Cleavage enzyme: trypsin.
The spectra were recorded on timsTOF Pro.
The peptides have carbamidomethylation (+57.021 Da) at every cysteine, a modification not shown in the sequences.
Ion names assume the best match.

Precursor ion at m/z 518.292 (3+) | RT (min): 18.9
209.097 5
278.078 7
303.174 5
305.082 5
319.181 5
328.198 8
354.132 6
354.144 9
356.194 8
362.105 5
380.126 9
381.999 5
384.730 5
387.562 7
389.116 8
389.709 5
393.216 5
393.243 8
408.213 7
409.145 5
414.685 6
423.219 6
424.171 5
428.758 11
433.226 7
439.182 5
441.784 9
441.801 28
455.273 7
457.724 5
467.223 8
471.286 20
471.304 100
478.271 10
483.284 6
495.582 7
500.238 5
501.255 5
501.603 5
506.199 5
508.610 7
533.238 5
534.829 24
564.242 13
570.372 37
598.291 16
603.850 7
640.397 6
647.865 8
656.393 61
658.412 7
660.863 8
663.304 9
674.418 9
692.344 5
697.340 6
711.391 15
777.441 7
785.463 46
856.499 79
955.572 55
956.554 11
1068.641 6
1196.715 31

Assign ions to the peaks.
y4 = 471.30; y5 +V = 570.37; y7 +QS = 785.46; y8 +A = 856.50; y8(2+) = 428.76; y9 +V = 955.57; y10 +I = 1068.64; y10(2+) = 534.83; y12 +GA = 1196.72; b6 = 598.29; y14-NH3(2+) = 711.39; internal NGAI = 356.19

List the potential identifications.
NQNGAIVAQSVPKAR
Reliability: 99%

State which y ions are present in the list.
y4, y5, y7, y8, y9, y10 and y12.

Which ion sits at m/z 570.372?
It is y5 at m/z 570.372: the last 5 residues (VPKAR), charge 1+.

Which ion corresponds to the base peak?
That peak, m/z 471.304, is y4: the last 4 residues (PKAR), charge 1+.

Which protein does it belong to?
TonB-dependent receptor (CCNA_00210, A0A0H3C4Q2), residues 45 to 59.